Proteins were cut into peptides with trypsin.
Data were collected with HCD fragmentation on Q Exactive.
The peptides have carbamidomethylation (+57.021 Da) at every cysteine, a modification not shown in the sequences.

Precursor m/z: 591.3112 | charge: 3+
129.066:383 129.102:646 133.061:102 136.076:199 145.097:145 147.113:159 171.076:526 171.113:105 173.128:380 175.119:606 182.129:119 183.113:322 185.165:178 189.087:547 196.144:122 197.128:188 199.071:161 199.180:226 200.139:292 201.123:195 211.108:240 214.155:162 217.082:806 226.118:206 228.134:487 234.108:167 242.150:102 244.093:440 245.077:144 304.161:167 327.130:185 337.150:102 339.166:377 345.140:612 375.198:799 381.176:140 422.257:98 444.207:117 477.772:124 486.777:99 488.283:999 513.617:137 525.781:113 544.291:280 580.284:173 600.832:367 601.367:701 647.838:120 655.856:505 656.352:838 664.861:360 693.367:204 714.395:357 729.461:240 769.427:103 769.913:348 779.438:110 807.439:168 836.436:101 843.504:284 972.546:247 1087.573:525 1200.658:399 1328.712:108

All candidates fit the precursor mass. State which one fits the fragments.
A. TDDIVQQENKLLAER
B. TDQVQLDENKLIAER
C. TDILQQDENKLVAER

Candidate B.

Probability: 99%
Assigned peaks: y(4) = 488.283, y(11)-NH3²⁺ = 656.352, b(2) = 217.082, y(3) = 375.198, y(5) = 601.367, b(3) = 345.140, y(1) = 175.119, a(2) = 189.087, y(9) = 1087.573, y(11)-H2O²⁺ = 655.856, internal QV = 228.134, internal DQ = 244.093, y(10) = 1200.658, y(10)²⁺ = 600.832, y(11)²⁺ = 664.861, y(12)²⁺ = 714.395, y(13)-NH3²⁺ = 769.913, internal QV-CO = 200.139, y(7) = 843.504, y(9)²⁺ = 544.291, y(8) = 972.546, y(6) = 729.461, b(3)-H2O = 327.130, y(2) = 304.161, internal QL-CO = 214.155, b(2)-H2O = 199.071, internal DE = 245.077, y(8)-H2O²⁺ = 477.772, b(4) = 444.207, y(11) = 1328.712, y(13)-H2O²⁺ = 769.427, internal QL = 242.150, y(8)²⁺ = 486.777, y(7)²⁺ = 422.257